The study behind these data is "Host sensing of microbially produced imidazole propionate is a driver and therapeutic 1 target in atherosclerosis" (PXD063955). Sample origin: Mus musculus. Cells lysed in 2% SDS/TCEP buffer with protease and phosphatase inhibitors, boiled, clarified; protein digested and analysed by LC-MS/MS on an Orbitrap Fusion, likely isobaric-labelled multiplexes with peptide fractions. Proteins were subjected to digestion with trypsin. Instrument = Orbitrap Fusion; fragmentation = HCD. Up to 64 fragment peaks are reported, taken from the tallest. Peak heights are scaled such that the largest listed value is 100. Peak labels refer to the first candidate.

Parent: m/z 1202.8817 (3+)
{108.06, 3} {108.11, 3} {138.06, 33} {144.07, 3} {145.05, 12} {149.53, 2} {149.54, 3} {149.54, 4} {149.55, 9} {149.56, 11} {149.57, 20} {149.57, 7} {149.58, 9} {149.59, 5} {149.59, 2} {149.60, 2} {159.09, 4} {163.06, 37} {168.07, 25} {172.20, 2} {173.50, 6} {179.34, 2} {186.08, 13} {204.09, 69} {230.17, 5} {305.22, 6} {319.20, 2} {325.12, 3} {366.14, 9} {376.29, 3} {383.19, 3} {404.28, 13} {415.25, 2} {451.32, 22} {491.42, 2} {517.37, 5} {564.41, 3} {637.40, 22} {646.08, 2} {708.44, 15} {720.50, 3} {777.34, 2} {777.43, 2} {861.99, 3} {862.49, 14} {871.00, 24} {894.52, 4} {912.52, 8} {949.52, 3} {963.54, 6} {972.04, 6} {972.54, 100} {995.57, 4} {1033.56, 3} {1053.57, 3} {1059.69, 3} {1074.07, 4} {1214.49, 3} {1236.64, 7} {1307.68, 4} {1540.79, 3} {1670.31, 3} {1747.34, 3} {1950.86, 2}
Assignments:
m/z 138.06: oxonium HexNAc fragment
m/z 144.07: oxonium HexNAc fragment
m/z 159.09: immonium W
m/z 168.07: oxonium HexNAc-2H2O
m/z 186.08: oxonium HexNAc-H2O
m/z 204.09: oxonium HexNAc
m/z 305.22: cleaved tag
m/z 319.20: y2++
m/z 366.14: oxonium HexHexNAc
m/z 376.29: a1+
m/z 404.28: b1+
m/z 451.32: y1+
m/z 517.37: b2+
m/z 637.40: y2+
m/z 708.44: y3+
m/z 871.00: Y0++
m/z 894.52: y4+
m/z 972.54: Y1++
m/z 995.57: y5+
m/z 1033.56: b6+
Plausible peptides: {"[+304.2071]-VIN[+1864.6342]DTWAWK[+304.2071] with an M+1 precursor": "very likely"}
Chemical formula: C140[13C]14H243N17[15N]4O75
Theoretical neutral mass: 3604.6197 Da
Cleavages seen: 7 of 8
Residues the ladder does not order: N3-D4